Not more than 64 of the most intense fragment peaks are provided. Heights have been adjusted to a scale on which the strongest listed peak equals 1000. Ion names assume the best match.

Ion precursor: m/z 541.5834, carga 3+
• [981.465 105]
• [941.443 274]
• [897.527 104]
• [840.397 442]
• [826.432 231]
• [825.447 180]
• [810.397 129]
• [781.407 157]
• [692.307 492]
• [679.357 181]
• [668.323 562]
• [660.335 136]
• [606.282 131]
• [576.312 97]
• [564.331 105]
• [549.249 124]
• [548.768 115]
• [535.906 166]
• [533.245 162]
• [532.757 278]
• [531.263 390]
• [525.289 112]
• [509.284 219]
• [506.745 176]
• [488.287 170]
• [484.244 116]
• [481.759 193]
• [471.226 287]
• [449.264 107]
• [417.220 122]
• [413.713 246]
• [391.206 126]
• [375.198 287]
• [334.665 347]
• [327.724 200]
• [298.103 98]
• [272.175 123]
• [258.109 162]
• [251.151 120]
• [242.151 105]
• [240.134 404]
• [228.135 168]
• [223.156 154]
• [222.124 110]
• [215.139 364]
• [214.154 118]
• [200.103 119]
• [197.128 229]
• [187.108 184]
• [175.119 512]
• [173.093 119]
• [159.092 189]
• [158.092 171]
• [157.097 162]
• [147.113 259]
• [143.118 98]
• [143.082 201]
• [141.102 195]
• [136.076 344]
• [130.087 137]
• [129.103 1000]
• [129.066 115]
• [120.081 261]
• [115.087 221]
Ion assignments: 175.119 is y_1 +R, 417.220 is y_3 +NQ, 531.263 is y_4 +N, 668.323 is y_5 +H, 334.665 is y_5 2+, 781.407 is y_6 +I, 391.206 is y_6 2+, 484.244 is y_7 2+ +W, 548.768 is y_8 2+ +E, 606.282 is y_9 2+ +D, 692.307 is y_11 2+ +GD, 240.134 is b_2 +[-17.0265]-QK, 158.092 is y_1-NH3, 222.124 is b_2-H2O, 535.906 is p-NH3 3+, 159.092 is W immonium
Peptide matches:
#1 [-17.0265]-QKGDDEWIHNNQR | 99%
PTMs: cyclisation to pyroglutamate on the N-terminus
Elemental formula: C68H99N23O24
Calculated mass: 1621.7233 Da
Error: +3.1 ppm
Cleavages seen: 9 of 12
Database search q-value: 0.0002

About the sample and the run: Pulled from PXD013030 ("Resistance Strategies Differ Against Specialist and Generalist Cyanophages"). Recorded for this sample: organism: Synechococcus; treatment: cyanophage infection. The proteins underwent trypsin digestion. The instrument in this experiment was Q Exactive; ions were fragmented by HCD.